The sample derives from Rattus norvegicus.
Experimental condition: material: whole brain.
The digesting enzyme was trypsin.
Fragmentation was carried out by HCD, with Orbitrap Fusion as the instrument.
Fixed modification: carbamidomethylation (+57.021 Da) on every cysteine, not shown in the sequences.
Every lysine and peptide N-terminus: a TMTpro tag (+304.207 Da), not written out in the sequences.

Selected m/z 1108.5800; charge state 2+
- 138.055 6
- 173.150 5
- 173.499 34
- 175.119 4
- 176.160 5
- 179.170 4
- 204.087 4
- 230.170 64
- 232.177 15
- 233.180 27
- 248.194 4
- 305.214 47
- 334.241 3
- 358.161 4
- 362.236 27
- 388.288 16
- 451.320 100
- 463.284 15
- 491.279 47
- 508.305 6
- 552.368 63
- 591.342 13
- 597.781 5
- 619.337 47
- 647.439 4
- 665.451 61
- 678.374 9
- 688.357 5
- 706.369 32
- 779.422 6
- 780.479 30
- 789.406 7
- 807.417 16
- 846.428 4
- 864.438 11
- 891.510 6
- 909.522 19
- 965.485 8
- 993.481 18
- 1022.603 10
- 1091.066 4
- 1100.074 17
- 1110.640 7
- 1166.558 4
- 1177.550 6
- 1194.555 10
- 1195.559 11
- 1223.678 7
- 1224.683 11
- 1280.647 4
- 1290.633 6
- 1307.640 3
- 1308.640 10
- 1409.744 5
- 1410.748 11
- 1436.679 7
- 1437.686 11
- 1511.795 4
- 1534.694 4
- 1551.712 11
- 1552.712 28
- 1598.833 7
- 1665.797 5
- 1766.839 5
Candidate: GEQSTGENSLEDLTK (0.99)
PTMs: only the fixed ones
Theoretical neutral mass: 2215.1465 Da
Precursor error: -0.5 ppm
Backbone bonds with an ion: 13 of 14
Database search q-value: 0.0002
Precursor neutral mass: 2215.145 Da
Residues whose order the peaks leave open: N8-S9
Fragment matches: 451.32 y1 | 552.37 y2 | 665.45 y3 | 305.21 intact tag | 619.34 b3 | 491.28 b2 | 706.37 b4 | 780.48 y4 | 362.24 b1 | 909.52 y5 | 993.48 b7 | 1100.07 parent-NH3^2 | 807.42 b5 | 463.28 a2 | 591.34 a3 | 1195.56 b9 isotope | 864.44 b6 | 1224.68 y8 isotope | 1551.71 b12 | 1194.56 b9 | 1022.60 y6 | 678.37 a4 | 965.49 a7 | 789.41 b5-H2O | 1223.68 y8 | 1436.68 b11 | 779.42 a5 | 891.51 y5-H2O | 1409.74 y10 | 688.36 b4-H2O | 1166.56 a9 | 358.16 int(LED) | 647.44 y3-H2O | 1534.69 b12-NH3 | 846.43 b6-H2O | 334.24 a1 | 1307.64 b10